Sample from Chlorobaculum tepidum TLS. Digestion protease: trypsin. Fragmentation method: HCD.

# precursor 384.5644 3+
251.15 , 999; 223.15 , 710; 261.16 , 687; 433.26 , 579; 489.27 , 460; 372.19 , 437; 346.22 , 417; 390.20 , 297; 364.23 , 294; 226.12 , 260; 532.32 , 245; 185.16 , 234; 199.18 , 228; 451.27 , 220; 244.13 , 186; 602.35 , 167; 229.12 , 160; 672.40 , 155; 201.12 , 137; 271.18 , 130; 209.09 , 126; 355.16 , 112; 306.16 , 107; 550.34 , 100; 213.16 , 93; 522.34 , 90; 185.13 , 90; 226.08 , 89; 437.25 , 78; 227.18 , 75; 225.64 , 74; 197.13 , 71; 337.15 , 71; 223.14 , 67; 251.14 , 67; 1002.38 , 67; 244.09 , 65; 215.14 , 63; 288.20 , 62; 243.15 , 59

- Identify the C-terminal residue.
  Lysine (K).

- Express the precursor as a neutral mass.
  The neutral mass is 1150.671 Da, from (m/z − 1.00728) × 3.

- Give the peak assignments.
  {"261.16": "y2", "390.20": "y3", "489.27": "y4", "602.35": "y5", "251.15": "b2", "364.23": "b3", "451.27": "b4", "550.34": "b5", "243.15": "y2-H2O", "244.13": "y2-NH3", "372.19": "y3-H2O", "346.22": "b3-H2O", "433.26": "b4-H2O", "532.32": "b5-H2O", "223.15": "a2", "522.34": "a5", "185.16": "internal VL-CO", "199.18": "internal LI-CO", "201.12": "internal IS", "213.16": "internal VL", "226.08": "internal EN-H2O", "227.18": "internal LI", "229.12": "internal VE", "244.09": "internal EN"}

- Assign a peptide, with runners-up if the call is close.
  HLISVLVENK [99%]

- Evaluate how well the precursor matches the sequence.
  The theoretical m/z is 384.5643, which gives an error of +0.3 ppm.

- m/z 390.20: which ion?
  m/z 390.20 is due to y3, that is, the last 3 residues (ENK), charge 1+.